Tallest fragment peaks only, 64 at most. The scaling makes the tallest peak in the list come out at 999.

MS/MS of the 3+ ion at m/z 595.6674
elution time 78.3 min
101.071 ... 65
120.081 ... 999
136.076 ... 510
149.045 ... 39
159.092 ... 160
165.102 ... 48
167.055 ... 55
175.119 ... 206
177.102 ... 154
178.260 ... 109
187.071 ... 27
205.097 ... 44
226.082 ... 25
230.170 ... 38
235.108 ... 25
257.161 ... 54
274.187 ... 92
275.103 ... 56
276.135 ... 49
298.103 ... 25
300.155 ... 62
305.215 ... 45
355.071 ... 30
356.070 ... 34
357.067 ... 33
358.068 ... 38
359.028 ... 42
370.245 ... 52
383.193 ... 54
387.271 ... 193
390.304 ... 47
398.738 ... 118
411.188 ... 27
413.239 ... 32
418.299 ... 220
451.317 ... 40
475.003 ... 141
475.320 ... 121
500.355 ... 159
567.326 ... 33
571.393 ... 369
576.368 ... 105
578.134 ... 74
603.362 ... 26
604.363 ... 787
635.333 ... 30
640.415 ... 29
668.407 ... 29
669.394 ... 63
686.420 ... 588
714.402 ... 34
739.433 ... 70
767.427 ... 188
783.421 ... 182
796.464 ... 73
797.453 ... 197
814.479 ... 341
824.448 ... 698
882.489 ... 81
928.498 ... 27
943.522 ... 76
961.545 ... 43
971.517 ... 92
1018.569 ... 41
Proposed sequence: (+304.21)-LGEYGFQN(+0.98)AILVR (confidence 80%); or (+304.21)-LGEYGFQN(+0.98)ALIVR (confidence 15%)
These differ only by I and L, which have the same mass.
Observed mass: 1783.980 Da
Fragment ions (top candidate):
Imm-Q: 101.071
Imm-F: 120.081
Imm-Y: 136.076
y1: 175.119
int(GF-CO): 177.102
int(GE): 187.071
int(GF): 205.097
y2-NH3: 257.161
y2: 274.187
int(FQ): 276.135
int(N(+0.98)AI): 300.155
cleaved tag: 305.215
y3-NH3: 370.245
y3: 387.271
a1: 390.304
int(N(+0.98)AIL): 413.239
b1: 418.299
b2: 475.320
y4: 500.355
y5: 571.393
a3: 576.368
b3: 604.363
y6-NH3: 669.394
y6: 686.420
a4: 739.433
b4: 767.427
y7-NH3: 797.453
y7: 814.479
b5: 824.448
a6: 943.522
y8: 961.545
b6: 971.517
y9: 1018.569

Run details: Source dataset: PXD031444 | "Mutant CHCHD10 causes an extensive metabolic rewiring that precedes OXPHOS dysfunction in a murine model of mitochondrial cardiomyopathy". Species: Mus musculus. Conditions of this sample: material: heart. The proteins had been digested by trypsin. Peptides were fragmented with HCD and the spectra were recorded on Orbitrap Fusion Lumos.